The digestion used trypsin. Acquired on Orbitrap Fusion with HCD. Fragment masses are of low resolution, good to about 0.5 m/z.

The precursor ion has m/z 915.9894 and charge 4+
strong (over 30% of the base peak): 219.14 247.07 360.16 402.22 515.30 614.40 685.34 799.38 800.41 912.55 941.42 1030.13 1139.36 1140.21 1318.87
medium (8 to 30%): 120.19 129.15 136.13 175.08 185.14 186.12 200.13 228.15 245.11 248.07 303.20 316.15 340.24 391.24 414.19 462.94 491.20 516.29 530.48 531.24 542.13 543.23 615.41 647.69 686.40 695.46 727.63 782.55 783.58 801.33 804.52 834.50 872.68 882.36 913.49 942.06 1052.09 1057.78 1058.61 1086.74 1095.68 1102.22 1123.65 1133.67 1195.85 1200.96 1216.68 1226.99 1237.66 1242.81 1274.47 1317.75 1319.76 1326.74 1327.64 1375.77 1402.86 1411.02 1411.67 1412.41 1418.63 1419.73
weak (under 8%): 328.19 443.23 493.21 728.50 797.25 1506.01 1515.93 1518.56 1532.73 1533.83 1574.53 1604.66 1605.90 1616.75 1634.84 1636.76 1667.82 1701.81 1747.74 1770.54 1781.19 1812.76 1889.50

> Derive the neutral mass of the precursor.
Taking the proton mass 1.00728 off the m/z and then multiplying by 4 gives 3659.928 Da.

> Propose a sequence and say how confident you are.
  FVLMTTFPNKDLNDEDLTLKDANLLNAVIVQR (0.99)

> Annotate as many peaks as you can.
y1 (175.08), a2 (219.14), b2 (247.07), y2 (303.20), b3 (360.16), y3 (402.22), b4 (491.20), y4 (515.30), y4 isotope (516.29), y5 (614.40), y5 isotope (615.41), b11^2 (647.69), y6 (685.34), y6 isotope (686.40), y13^2 (727.63), y7 (799.38), y7 isotope (800.41), y15^2 (834.50), y8 (912.55), y8 isotope (913.49), b16^2 or y25^3 (941.42), y28^3 (1057.78), y30^3 (1139.36), b23^2 (1318.87), y25^2 (1411.67), b14 (1636.76), y15 (1667.82), b15-H2O (1747.74), y16 (1781.19)

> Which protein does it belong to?
NSFL1 cofactor p47 (nsfl1c.L, Q7ZYT4), residues 337 to 368 (shared; other genes: 1).